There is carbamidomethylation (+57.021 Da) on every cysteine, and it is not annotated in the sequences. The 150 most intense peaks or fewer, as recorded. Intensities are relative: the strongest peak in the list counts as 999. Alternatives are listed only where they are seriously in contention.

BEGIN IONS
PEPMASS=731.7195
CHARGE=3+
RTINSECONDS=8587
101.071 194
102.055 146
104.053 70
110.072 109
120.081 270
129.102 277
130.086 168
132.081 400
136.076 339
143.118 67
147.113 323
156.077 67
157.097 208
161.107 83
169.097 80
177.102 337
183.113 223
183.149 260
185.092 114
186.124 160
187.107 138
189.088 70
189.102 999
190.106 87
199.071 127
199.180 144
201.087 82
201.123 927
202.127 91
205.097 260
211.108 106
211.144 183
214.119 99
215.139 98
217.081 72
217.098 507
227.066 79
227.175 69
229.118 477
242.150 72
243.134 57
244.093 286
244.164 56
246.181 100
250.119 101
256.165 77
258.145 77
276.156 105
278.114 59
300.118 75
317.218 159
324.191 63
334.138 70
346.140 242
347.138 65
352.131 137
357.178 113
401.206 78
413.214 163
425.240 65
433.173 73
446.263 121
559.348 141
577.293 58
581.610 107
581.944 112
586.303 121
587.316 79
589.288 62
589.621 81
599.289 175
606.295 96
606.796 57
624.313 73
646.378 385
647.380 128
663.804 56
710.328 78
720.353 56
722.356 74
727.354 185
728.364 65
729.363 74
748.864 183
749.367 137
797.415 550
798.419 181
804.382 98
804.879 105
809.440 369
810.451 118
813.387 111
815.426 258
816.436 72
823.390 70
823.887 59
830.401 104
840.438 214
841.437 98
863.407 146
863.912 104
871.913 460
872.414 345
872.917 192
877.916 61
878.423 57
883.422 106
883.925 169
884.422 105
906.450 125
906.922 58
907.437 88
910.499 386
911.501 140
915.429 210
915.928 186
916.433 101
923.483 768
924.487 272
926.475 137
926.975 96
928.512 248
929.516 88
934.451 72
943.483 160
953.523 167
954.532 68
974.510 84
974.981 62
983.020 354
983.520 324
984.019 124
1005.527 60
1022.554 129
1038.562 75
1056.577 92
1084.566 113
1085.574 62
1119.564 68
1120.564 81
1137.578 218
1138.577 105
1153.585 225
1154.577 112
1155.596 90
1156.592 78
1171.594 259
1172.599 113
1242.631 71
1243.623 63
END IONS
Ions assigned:
m/z 101.071: imm. Q
m/z 102.055: a1
m/z 129.102: y1-18
m/z 130.086: y1-17
m/z 136.076: imm. Y
m/z 147.113: y1
m/z 186.124: VN-28 internal
m/z 189.088: SE-28 internal
m/z 199.071: SE-18 internal
m/z 201.087: EA internal
m/z 201.123: a2
m/z 202.127: a2 13C
m/z 211.108: b2-18
m/z 214.119: VN internal
m/z 215.139: LT internal
m/z 217.081: SE internal
m/z 229.118: b2
m/z 242.150: IQ internal
m/z 243.134: EI internal
m/z 244.093: QD internal
m/z 246.181: y2
m/z 250.119: NY-28 internal
m/z 278.114: NY internal
m/z 317.218: y3
m/z 324.191: b3-18
m/z 357.178: IQD internal
m/z 401.206: SLEA internal
m/z 425.240: b4-18
m/z 446.263: y4
m/z 559.348: y5
m/z 577.293: b10-18^2
m/z 586.303: b10^2
m/z 624.313: y11-18^2
m/z 646.378: y6
m/z 647.380: y6 13C
m/z 797.415: b7-18
m/z 798.419: b7-18 13C
m/z 809.440: y7
m/z 815.426: b7
m/z 816.436: b7 13C
m/z 906.450: y8-17
m/z 910.499: b8-18
m/z 911.501: b8-18 13C
m/z 923.483: y8
m/z 924.487: y8 13C
m/z 926.475: y16^2
m/z 926.975: y16^2 13C
m/z 928.512: b8
m/z 929.516: b8 13C
m/z 974.510: y17-17^2
m/z 983.020: y17^2
m/z 983.520: y17^2 13C
m/z 984.019: y17^2 13C2
m/z 1005.527: y9-17
m/z 1022.554: y9
m/z 1038.562: b9-18
m/z 1056.577: b9
m/z 1119.564: y10-18
m/z 1120.564: y10-18 13C
m/z 1137.578: y10
m/z 1138.577: y10 13C
m/z 1153.585: b10-18
m/z 1171.594: b10
m/z 1172.599: b10 13C
Peptide: EVLTRSEIQDVNYSLEAVK (99%)
Mods: none; Formula: C95H157N25O34; Theoretical neutral mass: 2192.1325 Da; Error: +1.9 ppm; Protein match: E3 ubiquitin-protein ligase TRIM4 (TRIM4, Q9C037); Residues: 270-288; Protein's organism: Homo sapiens; Observed mass: 2192.137 Da; Residues the ladder does not order: E1-V2, T4-E7

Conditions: The sample material stems from Homo sapiens. The sample: material: colorectal tissue, microdissected cells (FFPE); clinical group: adenoma. Proteins were cut into peptides with trypsin. Fragmented using HCD.